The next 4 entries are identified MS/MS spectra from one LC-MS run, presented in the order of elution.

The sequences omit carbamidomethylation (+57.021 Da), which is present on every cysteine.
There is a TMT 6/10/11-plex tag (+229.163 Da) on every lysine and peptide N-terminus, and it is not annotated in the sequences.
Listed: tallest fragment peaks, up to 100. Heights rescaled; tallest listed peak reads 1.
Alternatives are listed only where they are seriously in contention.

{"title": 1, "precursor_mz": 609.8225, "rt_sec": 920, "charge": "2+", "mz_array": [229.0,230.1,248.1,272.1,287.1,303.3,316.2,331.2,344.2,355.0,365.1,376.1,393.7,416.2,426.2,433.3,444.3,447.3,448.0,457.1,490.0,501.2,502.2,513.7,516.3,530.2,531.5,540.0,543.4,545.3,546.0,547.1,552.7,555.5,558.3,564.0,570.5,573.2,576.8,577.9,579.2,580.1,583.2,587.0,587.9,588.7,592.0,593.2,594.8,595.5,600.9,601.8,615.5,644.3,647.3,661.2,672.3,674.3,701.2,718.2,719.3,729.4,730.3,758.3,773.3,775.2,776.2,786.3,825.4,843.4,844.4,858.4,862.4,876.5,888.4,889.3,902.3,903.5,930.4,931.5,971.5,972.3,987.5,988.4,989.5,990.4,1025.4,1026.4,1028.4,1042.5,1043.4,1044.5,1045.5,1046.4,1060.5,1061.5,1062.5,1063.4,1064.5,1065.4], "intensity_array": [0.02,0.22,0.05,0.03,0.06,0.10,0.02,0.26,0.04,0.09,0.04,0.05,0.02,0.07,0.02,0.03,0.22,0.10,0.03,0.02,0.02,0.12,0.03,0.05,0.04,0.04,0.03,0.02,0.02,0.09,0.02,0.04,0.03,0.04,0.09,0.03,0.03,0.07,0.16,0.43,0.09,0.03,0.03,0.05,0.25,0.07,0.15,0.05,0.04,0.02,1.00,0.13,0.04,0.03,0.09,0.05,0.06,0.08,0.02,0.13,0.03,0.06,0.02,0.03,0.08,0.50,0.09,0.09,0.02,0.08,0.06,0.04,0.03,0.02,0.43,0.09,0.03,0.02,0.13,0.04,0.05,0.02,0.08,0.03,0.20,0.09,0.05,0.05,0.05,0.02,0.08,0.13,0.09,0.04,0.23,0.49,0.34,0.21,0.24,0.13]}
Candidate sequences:
#1 TLGGGGGGGSGGR, probability 0.99
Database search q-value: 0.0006
Peak annotations:
y3-NH3	272.1
a1	303.3
b1	331.2
y4	376.1
b2-H2O	426.2
b2	444.3
b3	501.2
b3 13C	502.2
y7	547.1
b4	558.3
precursor-H2O^2	600.9
y9	661.2
b6	672.3
y10-NH3	701.2
y10	718.2
y10 13C	719.3
b7	729.4
b7 13C	730.3
y11	775.2
y11 13C	776.2
b8	786.3
b9-H2O	825.4
b9	843.4
y12	888.4
y12 13C	889.3
b10	930.4
b10 13C	931.5
b11	987.5
b11 13C	988.4
b12-H2O	1026.4
b12	1044.5
b12 13C	1045.5

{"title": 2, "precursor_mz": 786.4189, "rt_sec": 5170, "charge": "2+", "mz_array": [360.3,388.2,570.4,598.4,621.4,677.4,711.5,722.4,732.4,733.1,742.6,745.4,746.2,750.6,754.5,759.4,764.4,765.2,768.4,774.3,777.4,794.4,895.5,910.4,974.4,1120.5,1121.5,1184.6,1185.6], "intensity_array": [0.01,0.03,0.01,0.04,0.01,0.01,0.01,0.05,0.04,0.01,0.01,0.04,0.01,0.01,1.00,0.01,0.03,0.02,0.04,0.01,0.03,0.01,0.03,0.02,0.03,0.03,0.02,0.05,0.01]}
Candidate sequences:
#1 GTPLPVTPEM[Oxidation]ER, probability 0.90
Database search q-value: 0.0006
Peak annotations:
a2	360.3
b2	388.2
b4	598.4
b7	895.5
y8	974.4
y10	1184.6
y10 13C	1185.6

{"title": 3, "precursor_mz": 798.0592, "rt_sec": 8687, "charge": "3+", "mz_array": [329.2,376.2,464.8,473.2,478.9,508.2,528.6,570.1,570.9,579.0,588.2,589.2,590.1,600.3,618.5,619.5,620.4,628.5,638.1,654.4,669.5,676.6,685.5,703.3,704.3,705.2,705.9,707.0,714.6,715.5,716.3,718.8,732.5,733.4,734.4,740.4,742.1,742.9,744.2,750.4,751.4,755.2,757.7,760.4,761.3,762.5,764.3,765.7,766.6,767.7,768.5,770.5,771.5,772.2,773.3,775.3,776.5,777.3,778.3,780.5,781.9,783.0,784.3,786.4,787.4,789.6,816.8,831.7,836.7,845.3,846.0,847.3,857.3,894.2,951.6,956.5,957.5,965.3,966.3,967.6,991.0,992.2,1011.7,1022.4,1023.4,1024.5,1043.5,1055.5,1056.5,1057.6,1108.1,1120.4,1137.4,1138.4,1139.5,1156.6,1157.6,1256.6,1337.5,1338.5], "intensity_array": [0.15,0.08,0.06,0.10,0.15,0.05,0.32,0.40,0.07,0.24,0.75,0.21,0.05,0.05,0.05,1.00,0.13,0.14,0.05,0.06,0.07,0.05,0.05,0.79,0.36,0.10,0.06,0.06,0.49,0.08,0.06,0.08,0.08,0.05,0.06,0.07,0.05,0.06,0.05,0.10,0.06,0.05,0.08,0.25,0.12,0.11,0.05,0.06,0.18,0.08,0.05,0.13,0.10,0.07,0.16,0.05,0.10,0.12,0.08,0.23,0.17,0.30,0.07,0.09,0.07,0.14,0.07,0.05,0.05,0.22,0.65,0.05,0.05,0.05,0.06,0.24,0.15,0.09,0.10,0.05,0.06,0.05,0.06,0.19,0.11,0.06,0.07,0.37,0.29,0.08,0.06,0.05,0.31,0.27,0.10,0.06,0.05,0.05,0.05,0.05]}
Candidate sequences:
#1 VPSSCPVVTVDGYVDPSGGDR, probability 0.99
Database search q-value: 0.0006
Peak annotations:
b1	329.2
y5-H2O	473.2
b7^2	478.9
y6	588.2
y6 13C	589.2
b4	600.3
b10-H2O^2	619.5
b10^2	628.5
y7	703.3
y7 13C	704.3
b12^2	714.6
y14^2	718.8
b5	760.4
b5 13C	761.3
y8-H2O	784.3
y16^2	816.8
b14^2	845.3
b16^2	951.6
b7	956.5
b7 13C	957.5
y9	965.3
y10	1022.4
y10 13C	1023.4
b8	1055.5
b8 13C	1056.5
y11-NH3	1120.4
y11	1137.4
y11 13C	1138.4
b9	1156.6
b9 13C	1157.6
y13	1337.5
y13 13C	1338.5

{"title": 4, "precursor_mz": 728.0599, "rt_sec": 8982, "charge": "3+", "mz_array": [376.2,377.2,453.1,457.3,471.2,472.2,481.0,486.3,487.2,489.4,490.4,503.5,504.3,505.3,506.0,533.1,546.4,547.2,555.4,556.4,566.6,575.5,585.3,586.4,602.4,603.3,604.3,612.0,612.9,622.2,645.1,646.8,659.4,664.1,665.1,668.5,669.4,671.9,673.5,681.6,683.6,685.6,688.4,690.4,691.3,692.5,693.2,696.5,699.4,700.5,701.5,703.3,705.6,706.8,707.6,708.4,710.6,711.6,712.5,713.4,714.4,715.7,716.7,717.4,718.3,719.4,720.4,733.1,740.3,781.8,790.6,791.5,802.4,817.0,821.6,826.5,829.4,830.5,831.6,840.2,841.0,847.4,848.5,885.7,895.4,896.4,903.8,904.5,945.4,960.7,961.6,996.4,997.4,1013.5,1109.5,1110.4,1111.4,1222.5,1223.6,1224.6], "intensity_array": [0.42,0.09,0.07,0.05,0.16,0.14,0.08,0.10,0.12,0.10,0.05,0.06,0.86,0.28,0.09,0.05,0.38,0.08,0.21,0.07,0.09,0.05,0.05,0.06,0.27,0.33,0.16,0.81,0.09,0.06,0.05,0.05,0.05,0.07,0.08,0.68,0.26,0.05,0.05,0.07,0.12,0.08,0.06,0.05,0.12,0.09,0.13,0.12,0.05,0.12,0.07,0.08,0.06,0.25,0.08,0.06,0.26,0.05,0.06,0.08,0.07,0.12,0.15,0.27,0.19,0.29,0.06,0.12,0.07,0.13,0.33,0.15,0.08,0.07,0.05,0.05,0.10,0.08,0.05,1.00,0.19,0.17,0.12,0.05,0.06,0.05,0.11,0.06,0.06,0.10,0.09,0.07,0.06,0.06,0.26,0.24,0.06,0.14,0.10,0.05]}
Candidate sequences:
#1 NTM[Oxidation]TDSTILLEDVQK, probability 0.99
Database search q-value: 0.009
Peak annotations:
y1	376.2
y1 13C	377.2
y2-H2O	486.3
y2-NH3	487.2
y2	504.3
y2 13C	505.3
b8-H2O^2	546.4
b8^2	555.4
y3	603.3
y3 13C	604.3
b9^2	612.0
b10^2	668.5
b4	693.2
y4	718.3
b11^2	733.1
b12^2	790.6
y5-H2O	829.4
b13^2	840.2
y5	847.4
b14^2	903.8
b7	996.4
b8	1109.5
b9	1222.5
b9 13C	1223.6

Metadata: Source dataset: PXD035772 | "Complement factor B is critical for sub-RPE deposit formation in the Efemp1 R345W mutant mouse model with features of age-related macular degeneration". The biological source of the sample is Mus musculus. Proteolysis: trypsin. Note that the data were acquired on Orbitrap Fusion Lumos with CID fragmentation. Expect fragment mass errors of up to 0.5 m/z.